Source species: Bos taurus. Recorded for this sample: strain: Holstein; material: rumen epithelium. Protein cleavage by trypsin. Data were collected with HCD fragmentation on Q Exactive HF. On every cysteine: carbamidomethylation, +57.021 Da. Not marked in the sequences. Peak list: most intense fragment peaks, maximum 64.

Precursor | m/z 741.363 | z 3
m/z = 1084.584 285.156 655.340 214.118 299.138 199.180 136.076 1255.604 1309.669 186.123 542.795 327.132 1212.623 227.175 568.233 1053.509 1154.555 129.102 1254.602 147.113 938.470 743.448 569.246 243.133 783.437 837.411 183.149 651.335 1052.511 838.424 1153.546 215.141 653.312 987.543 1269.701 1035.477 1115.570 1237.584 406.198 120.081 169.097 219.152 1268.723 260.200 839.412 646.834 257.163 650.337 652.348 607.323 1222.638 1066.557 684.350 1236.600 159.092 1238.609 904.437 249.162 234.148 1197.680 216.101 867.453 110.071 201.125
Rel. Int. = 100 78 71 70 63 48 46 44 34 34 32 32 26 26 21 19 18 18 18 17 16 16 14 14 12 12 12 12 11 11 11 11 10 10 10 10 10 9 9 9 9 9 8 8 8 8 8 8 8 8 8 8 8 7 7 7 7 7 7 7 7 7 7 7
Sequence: YYLELCAPPGNSDPEQLKK
ID confidence: 90%
Formula: C99H152N24O32S
Explained intensity: 29%
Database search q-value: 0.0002
Precursor neutral mass: 2221.067 Da
Residues the ladder does not order: L3-A7, G10-K18
Ions assigned: y1 147.113; y10 1115.570; y11 1212.623; y12 1309.669; y12(2+) 655.340; b2 327.132; y1-H2O 129.102; y12-NH3(2+) 646.834; a2 299.138; int. YLE 406.198; int. PPGNSD 568.233; immonium Y 136.076